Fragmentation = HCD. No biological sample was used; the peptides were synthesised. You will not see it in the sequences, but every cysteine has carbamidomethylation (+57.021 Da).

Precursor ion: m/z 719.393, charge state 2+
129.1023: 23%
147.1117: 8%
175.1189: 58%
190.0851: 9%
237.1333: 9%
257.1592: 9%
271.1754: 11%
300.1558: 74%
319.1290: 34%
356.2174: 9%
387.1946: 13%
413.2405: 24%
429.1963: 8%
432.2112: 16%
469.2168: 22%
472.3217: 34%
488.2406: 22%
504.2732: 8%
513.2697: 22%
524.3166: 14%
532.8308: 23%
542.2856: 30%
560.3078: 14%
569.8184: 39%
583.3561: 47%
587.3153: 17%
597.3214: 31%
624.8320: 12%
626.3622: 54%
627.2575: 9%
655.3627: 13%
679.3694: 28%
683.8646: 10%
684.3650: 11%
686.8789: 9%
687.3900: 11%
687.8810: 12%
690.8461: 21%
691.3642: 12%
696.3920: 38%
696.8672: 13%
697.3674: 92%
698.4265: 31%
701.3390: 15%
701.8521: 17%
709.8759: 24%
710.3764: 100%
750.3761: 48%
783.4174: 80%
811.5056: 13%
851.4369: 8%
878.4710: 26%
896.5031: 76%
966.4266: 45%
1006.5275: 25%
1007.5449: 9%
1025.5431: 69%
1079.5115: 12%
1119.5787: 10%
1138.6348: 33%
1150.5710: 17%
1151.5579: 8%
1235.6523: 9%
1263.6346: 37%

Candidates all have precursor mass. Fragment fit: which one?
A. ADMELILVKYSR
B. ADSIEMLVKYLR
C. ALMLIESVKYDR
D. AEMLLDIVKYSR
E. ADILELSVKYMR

ADILELSVKYMR (E).

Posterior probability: 0.99
Ion assignments: precursor-H2O++ = 710.3764 | y6 = 783.4174 | y7 = 896.5031 | b3 = 300.1558 | y8 = 1025.5431 | y1 = 175.1189 | y10++ = 626.3622 | y9++ = 569.8184 | y5 = 696.3920 | y9 = 1138.6348 | y4 = 597.3214 | b5 = 542.2856 | y5-NH3 = 679.3694 | b4 = 413.2405 | y8++ = 513.2697 | y3 = 469.2168 | b6 = 655.3627 | y11++ 13C = 684.3650 | y11++ = 683.8646 | y8-H2O = 1007.5449 | int ILE = 356.2174 | y8-H2O++ = 504.2732